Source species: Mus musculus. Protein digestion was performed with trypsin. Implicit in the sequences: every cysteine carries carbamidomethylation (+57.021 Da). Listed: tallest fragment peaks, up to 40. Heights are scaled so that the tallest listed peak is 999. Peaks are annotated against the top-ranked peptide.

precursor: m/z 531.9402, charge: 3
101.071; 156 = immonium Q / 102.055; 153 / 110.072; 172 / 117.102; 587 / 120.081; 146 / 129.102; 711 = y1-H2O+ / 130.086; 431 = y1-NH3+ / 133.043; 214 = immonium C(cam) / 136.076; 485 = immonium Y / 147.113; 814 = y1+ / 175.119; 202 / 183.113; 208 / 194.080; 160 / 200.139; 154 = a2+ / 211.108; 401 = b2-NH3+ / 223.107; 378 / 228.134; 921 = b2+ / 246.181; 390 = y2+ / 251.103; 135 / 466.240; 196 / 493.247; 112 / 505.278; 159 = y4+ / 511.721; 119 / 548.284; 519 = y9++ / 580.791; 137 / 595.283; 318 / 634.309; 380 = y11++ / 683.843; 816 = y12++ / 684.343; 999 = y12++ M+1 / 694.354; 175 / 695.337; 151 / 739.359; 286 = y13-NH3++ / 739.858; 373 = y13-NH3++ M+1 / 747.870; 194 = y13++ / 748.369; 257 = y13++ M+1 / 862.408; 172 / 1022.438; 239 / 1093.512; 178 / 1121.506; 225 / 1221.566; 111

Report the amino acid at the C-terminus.
That is lysine (K).

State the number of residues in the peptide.
It has 14 residues.

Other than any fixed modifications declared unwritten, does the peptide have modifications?
Negative.

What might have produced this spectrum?
VQVGDGRDYVCVVK (99%)

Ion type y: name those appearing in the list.
y1, y2, y4, y9, y11, y12 and y13.